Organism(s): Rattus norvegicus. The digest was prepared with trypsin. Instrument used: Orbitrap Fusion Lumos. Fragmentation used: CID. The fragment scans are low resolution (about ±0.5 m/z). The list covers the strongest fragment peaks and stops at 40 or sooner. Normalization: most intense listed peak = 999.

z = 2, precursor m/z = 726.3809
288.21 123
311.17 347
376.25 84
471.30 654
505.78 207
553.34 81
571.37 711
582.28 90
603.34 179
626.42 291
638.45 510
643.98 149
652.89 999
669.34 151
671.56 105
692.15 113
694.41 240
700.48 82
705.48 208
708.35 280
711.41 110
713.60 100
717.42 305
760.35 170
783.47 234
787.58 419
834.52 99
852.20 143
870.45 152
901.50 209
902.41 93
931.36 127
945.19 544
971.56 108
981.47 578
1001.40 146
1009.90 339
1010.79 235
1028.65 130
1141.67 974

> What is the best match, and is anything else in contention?
(tmt)-AAVPSGASTGIYE
Confidence in the match: 0.99

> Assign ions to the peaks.
1141.67 b(11) | 471.30 b(3) | 981.47 y(10) | 311.17 y(2) | 717.42 prec-H2O++ | 694.41 b(6)-H2O | 783.47 b(7) | 870.45 b(8) | 669.34 y(6) | 1028.65 b(10) | 971.56 b(9) | 582.28 y(5)

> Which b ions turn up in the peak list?
b3, b7, b8, b9, b10 and b11.

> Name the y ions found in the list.
y2, y5, y6 and y10.

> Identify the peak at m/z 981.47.
m/z 981.47, ion y(10), the last 10 residues (PSGASTGIYE), charge 1+.